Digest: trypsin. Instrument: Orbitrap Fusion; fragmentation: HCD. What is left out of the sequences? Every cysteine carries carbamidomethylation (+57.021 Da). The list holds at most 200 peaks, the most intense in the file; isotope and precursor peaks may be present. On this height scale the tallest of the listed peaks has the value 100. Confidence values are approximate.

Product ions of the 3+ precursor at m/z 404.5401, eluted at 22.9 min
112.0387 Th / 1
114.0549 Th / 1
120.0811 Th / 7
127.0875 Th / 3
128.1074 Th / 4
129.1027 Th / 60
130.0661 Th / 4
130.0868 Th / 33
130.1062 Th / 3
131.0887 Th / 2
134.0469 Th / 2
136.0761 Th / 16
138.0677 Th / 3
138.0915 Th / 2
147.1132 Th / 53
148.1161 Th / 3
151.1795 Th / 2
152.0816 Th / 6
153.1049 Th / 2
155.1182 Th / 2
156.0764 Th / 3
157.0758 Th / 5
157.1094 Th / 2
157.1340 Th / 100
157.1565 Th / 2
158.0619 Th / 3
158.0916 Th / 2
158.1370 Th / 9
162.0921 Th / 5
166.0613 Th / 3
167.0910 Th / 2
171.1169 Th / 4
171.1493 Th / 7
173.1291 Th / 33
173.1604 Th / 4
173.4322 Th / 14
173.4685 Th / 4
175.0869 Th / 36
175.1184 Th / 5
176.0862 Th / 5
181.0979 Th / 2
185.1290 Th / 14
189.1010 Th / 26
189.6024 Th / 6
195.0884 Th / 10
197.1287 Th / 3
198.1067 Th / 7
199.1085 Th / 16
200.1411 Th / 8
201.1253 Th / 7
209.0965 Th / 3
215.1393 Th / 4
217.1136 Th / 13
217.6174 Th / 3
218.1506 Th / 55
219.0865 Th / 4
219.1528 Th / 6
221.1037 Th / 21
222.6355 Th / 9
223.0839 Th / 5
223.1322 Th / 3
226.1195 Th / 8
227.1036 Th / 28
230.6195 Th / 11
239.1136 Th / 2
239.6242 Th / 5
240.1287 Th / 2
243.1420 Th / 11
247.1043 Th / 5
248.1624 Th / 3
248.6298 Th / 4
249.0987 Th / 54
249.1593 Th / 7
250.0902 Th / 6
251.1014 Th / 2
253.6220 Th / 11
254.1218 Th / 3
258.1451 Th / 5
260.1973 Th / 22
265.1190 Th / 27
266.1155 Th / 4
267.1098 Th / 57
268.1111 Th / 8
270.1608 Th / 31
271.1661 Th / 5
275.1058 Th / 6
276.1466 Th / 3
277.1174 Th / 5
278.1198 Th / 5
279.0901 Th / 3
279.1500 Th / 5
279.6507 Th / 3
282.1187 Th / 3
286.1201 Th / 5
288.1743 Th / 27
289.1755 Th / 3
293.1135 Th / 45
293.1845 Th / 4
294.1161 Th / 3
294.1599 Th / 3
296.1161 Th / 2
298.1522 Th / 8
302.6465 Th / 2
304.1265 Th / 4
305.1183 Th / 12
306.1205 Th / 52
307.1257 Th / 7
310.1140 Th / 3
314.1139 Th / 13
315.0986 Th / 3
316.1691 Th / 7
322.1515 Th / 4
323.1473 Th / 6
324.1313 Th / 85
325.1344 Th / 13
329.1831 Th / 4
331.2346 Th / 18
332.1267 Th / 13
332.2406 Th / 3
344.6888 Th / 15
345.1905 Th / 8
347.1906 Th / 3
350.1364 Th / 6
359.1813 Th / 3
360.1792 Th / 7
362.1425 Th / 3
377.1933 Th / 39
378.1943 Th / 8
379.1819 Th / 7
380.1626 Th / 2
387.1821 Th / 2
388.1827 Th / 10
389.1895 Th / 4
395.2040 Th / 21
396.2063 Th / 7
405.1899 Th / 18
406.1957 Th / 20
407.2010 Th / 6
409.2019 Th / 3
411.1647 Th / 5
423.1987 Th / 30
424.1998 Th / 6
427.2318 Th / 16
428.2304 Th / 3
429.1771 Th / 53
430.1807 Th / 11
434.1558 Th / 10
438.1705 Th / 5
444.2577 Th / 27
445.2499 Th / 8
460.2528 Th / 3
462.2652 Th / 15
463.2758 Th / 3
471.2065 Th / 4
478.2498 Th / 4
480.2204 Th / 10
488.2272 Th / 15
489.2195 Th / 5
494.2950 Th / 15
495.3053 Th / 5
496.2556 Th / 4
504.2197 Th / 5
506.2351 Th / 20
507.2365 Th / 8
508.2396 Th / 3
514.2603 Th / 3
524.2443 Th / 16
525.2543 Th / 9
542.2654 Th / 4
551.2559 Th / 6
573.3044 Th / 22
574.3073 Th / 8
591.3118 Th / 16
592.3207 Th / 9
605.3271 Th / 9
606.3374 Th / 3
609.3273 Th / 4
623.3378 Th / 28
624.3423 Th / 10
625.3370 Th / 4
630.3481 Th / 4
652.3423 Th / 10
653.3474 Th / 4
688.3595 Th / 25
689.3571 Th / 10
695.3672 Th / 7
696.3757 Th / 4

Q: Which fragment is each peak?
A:
129.1027 → y1-H2O
130.0868 → y1-NH3
130.1062 → y1-H2O 13C
131.0887 → y1-NH3 13C
147.1132 → y1
148.1161 → y1 13C
239.1136 → a2
249.0987 → b2-H2O
253.6220 → b5-H2O^2
254.1218 → b5-H2O^2 13C
258.1451 → int GVT
260.1973 → y2
267.1098 → b2
268.1111 → b2 13C
306.1205 → b3-H2O
307.1257 → b3-H2O 13C
324.1313 → b3
325.1344 → b3 13C
344.6888 → y5^2
345.1905 → y5^2 13C
395.2040 → y6^2
411.1647 → int PEW[Oxidation]-H2O
423.1987 → b4
424.1998 → b4 13C
429.1771 → int PEW[Oxidation]
430.1807 → int PEW[Oxidation] 13C
444.2577 → y3-H2O
445.2499 → y3-NH3
462.2652 → y3
506.2351 → b5-H2O
507.2365 → b5-H2O 13C
508.2396 → b5-H2O 13C2
524.2443 → b5
573.3044 → y4-H2O
574.3073 → y4-H2O 13C
591.3118 → y4
592.3207 → y4 13C
688.3595 → y5
689.3571 → y5 13C

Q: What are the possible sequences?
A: EHGVTPEW[Oxidation]IK
Confidence in the match: probable, 90%
Runners-up: none

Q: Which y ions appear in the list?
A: y1, y2, y3, y4, y5 and y6.

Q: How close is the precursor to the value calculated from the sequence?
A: Theory gives m/z 404.5400; the error is then +0.2 ppm.

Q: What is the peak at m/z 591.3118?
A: m/z 591.3118 = y4; the last 4 residues (EWIK), charge 1+.

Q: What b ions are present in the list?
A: b2, b3, b4 and b5.